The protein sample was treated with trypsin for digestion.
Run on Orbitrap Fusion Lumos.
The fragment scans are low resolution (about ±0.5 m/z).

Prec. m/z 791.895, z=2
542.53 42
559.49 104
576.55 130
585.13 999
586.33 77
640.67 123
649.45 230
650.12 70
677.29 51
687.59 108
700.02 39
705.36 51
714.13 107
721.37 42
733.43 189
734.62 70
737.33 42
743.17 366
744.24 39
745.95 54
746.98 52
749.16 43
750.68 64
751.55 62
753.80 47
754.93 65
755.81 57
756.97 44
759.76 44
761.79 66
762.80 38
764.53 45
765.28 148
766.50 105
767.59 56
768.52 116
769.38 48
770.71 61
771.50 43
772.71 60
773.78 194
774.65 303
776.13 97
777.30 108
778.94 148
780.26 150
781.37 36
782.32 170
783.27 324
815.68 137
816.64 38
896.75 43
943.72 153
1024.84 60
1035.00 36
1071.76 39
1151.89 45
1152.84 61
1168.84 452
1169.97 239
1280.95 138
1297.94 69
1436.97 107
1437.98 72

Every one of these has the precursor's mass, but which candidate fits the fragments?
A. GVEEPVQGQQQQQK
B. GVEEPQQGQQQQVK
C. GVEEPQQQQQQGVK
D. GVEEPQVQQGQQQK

GVEEPQQQQQQGVK (C). The number of matched b and y ions is 7 for A, 11 for B, 17 for C and 9 for D.

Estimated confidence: secure
Annotated peaks:
m/z 585.13: y10++
m/z 1168.84: y10
m/z 783.27: parent-H2O++
m/z 1169.97: y10 iso1
m/z 649.45: y11++
m/z 943.72: y8
m/z 815.68: y7
m/z 640.67: y11-H2O++ or b6
m/z 768.52: b7
m/z 687.59: y6
m/z 1436.97: b13
m/z 714.13: y12++
m/z 559.49: y5
m/z 1437.98: b13 iso1
m/z 1297.94: y11
m/z 750.68: b7-H2O
m/z 1152.84: b10
m/z 769.38: b7 iso1
m/z 1151.89: y10-NH3
m/z 896.75: b8
m/z 542.53: y5-NH3
m/z 1071.76: y9
m/z 816.64: y7 iso1